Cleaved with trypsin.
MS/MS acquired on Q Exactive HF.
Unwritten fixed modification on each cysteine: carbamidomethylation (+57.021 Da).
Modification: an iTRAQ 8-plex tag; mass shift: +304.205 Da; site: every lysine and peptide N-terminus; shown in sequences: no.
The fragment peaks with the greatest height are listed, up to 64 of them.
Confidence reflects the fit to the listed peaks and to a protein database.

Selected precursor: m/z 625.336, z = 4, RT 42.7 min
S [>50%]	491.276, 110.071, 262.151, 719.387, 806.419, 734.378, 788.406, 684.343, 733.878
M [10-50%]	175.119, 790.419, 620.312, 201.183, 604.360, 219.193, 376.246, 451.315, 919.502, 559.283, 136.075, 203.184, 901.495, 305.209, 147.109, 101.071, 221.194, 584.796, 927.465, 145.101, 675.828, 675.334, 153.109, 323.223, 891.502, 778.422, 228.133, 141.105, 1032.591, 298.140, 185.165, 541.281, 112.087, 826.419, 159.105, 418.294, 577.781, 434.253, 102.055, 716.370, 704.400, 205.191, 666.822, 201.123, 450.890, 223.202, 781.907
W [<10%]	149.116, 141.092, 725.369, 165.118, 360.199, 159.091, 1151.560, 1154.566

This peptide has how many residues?
The peptide has 20 residues.

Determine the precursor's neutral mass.
2497.315 Da. Working: subtract the proton mass 1.00728 from the m/z, then multiply by 4.

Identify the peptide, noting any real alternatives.
1) ADIDSLLVQASHTQRPAESR [99%]

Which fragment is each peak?
491.276 b2, 110.071 imm H, 262.151 y2, 719.387 b4, 806.419 b5, 734.378 y13^2+ isotope, 788.406 b5-H2O, 684.343 y12^2+, 733.878 y13^2+, 175.119 y1, 790.419 y14^2+, 620.312 y11^2+, 604.360 b3, 376.246 b1, 919.502 b6, 559.283 y5, 901.495 b6-H2O, 101.071 imm Q, 584.796 y10^2+, 927.465 y8-NH3, 675.828 y12-NH3^2+, 675.334 y12-H2O^2+, 778.422 a5, 228.133 internal-VQ, 1032.591 b7, 298.140 internal-PAE, 541.281 y9^2+, 112.087 imm R-NH3, 826.419 y7-NH3, 102.055 imm E, 201.123 internal-SL, 781.907 y14-NH3^2+, 725.369 y13-NH3^2+, 1151.560 y10-NH3

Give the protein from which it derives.
Basement membrane-specific heparan sulfate proteoglycan core protein (A0A8C2SDJ3), residues 1081 to 1100; the same sequence is also encoded elsewhere (other genes: 1).